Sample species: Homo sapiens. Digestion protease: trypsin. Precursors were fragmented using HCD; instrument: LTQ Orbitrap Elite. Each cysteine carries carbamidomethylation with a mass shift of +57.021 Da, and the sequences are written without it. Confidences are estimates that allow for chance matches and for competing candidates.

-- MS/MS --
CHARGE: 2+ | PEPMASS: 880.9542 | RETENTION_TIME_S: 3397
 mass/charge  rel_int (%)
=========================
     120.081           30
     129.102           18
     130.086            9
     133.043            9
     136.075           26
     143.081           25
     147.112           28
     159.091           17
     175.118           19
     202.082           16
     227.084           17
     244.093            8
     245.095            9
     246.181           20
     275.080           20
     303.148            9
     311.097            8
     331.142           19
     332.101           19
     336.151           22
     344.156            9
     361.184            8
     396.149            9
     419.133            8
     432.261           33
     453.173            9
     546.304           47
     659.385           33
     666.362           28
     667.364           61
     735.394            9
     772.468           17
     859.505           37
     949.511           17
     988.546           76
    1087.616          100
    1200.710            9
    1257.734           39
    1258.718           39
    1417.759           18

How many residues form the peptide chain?
16 amino acid residues.

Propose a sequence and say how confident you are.
AASNCGIVESILNWVK, 0.99

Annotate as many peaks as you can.
147.112	y1
246.181	y2
432.261	y3
546.304	y4
659.385	y5
772.468	y6
859.505	y7
988.546	y8
1087.616	y9
1200.710	y10
1257.734	y11
1417.759	y12
143.081	b2
344.156	b4
129.102	y1-H2O
130.086	y1-NH3
202.082	int. SN
275.080	int. NC
331.142	int. CGI
332.101	int. NCG
419.133	int. SNCG
133.043	C(cam) immonium
159.091	W immonium

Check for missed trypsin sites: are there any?
None present.

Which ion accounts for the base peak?
For m/z 1087.616, the assignment is y9: the last 9 residues (VESILNWVK), charge 1+.

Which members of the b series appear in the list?
b2 and b4.